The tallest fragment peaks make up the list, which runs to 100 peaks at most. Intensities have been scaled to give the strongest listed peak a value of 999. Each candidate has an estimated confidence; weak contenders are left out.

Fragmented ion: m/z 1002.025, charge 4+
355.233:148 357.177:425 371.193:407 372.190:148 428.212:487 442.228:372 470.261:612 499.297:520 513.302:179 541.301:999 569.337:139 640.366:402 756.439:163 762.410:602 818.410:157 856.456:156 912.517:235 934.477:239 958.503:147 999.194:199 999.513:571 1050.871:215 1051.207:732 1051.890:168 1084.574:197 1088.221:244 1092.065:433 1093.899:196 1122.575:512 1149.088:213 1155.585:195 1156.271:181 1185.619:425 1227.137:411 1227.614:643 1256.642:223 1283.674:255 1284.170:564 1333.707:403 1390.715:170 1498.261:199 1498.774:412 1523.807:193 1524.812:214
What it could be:
1) AVADALVSQGVSQNVLGVDWKGESAPAVATGDGVKEPLNR, 90%
Calculated monoisotopic mass: 4004.0603 Da; Backbone bonds with an ion: 16 of 39; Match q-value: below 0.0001; Taxon: Caulobacter vibrioides; Measured neutral mass: 4004.071 Da
Assigned peaks: 357.177 b4, 371.193 internal ADAL, 428.212 b5, 499.297 y4, 513.302 a6, 541.301 b6, 640.366 b7, 756.439 y6, 762.410 y15²⁺, 818.410 y24³⁺, 912.517 y8, 934.477 y19²⁺, 1050.871 y31³⁺, 1051.207 y31³⁺ 13C, 1084.574 y10, 1122.575 y33³⁺, 1149.088 y22²⁺, 1155.585 y34³⁺, 1185.619 y11, 1227.137 y24²⁺, 1256.642 y12, 1283.674 y25²⁺, 1284.170 y25²⁺ 13C, 1523.807 y15, 1524.812 y15 13C

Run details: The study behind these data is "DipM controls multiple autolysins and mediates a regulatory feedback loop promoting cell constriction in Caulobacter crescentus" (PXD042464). Sample origin: Caulobacter vibrioides. Experimental condition: strain: NA1000 derivative; material: cells; extract: anti-FLAG co-immunoprecipitation after formaldehyde crosslinking. The proteins underwent trypsin digestion. Acquisition: HCD on Q Exactive Plus.